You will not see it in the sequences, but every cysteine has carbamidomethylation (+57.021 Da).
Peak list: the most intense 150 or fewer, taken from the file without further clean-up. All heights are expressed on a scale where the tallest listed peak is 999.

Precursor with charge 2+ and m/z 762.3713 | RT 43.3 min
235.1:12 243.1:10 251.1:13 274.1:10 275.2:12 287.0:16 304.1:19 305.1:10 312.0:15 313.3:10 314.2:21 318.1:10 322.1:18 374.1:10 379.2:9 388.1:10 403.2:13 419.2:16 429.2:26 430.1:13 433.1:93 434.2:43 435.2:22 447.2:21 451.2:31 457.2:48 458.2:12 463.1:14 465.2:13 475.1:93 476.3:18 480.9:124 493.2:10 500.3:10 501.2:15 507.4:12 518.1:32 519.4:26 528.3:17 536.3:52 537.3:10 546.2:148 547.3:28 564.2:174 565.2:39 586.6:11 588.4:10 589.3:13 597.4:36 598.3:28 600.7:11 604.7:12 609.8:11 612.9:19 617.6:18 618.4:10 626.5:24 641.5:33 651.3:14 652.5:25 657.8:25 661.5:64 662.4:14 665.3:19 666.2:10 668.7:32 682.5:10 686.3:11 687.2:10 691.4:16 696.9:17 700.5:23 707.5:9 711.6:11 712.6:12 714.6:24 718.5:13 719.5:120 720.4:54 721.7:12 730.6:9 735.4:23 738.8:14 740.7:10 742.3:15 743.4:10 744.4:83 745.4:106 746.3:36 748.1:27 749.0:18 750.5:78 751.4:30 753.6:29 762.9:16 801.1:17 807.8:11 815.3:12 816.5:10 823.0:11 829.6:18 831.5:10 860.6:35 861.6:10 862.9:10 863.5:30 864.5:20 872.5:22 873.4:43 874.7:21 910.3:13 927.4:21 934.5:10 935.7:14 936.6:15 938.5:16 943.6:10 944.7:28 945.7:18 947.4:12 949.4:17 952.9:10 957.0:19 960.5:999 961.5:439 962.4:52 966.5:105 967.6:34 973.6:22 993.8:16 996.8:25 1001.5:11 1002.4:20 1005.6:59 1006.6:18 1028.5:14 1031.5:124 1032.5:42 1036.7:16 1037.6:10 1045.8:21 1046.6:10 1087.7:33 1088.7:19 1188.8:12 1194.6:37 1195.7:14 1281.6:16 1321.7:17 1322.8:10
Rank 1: ELSYAPPTFDEVR
P(correct): 99%
Mods: none
Elemental formula: C69H102N16O23
Error: -1.5 ppm
Share of listed intensity explained: 45%
Bonds covered: 4 of 12
From protein: EngB-type G domain-containing protein (Tb11.01.8760, Q380Y8)
Organism: Trypanosoma brucei
Measured neutral mass: 1522.728 Da
Stretches of unproven order: E1-S3, P7-R13
What each peak is: b4-H2O = 475.1 | b4-H2O iso1 = 476.3 | y8 2+ = 480.9 | a5 = 536.3 | b5-H2O = 546.2 | b5-H2O iso1 = 547.3 | b5 = 564.2 | b5 iso1 = 565.2 | y7 = 863.5 | y7 iso1 = 864.5 | y8 = 960.5 | y8 iso1 = 961.5 | y9 = 1031.5 | y9 iso1 = 1032.5 | y10 = 1194.6 | y10 iso1 = 1195.7

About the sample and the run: Biological source: Trypanosoma brucei brucei TREU927. Recorded for this sample: strain: TREU927; material: affinity-purified mitoribosomal small subunit assembly intermediate. The proteins had been digested by trypsin. MS used: LTQ Orbitrap Elite. The fragment scans are low resolution (about ±0.5 m/z).